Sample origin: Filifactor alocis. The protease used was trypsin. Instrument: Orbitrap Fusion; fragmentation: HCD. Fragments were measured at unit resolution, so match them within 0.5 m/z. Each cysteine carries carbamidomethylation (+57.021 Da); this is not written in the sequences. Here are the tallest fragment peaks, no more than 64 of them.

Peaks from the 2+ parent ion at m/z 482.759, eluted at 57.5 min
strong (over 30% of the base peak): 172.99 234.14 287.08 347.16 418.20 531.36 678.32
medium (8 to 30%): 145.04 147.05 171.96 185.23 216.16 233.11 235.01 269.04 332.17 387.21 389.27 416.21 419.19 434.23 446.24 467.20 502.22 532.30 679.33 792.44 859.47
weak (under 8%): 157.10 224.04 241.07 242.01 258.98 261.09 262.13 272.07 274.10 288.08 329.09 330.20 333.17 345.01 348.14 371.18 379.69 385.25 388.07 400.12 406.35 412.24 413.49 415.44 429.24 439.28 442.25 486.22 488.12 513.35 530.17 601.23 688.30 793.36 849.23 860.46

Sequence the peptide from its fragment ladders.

The precursor ion at m/z 482.759 carries charge 2+, so its neutral mass is 963.503 Da.

Reading the y ions from the C-terminus, with water plus a proton (19.018) as the start:
y1 147.05: +128.03 = K/Q
y2 234.14: +87.09 = S
y3 347.16: +113.02 = L/I
y4 418.20: +71.04 = A
y5 531.36: +113.16 = L/I
y6 678.32: +146.96 = F
y7 792.44: +114.12 = N
What remains between the final y ion and the whole peptide (MH+)? 172.07 = a gap consistent with A + T, or D + G

b ions: N-terminus first, starting mass one proton (1.007):
b2 172.99: +171.98 = a gap consistent with A + T, or D + G
b3 287.08: +114.09 = N
b4 434.23: +147.15 = F

That gives <gap 171.98>NFLALS(K/Q); these steps do not settle the rest. Any L could be I.

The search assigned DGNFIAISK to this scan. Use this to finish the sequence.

Gap 171.98 -> DG (172.048)
Calculated mass 963.503 Da; observed 963.503 Da.

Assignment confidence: 0.99
Fragment ions: y1 147.05, y2 234.14, y3 347.16, y4 418.20, y5 531.36, y6 678.32, y7 792.44, b2 172.99, b3 287.08, b4 434.23, y2-H2O 216.16, y3-H2O 329.09, y4-H2O 400.12, y5-H2O 513.35, b3-H2O 269.04, b5-NH3 530.17, b6-NH3 601.23, a2 145.04, a3 258.98, b4-H2O or y8-H2O 2+ 416.21, y4 M+1 419.19, y5 M+1 532.30, y6 M+1 679.33, y7 M+1 793.36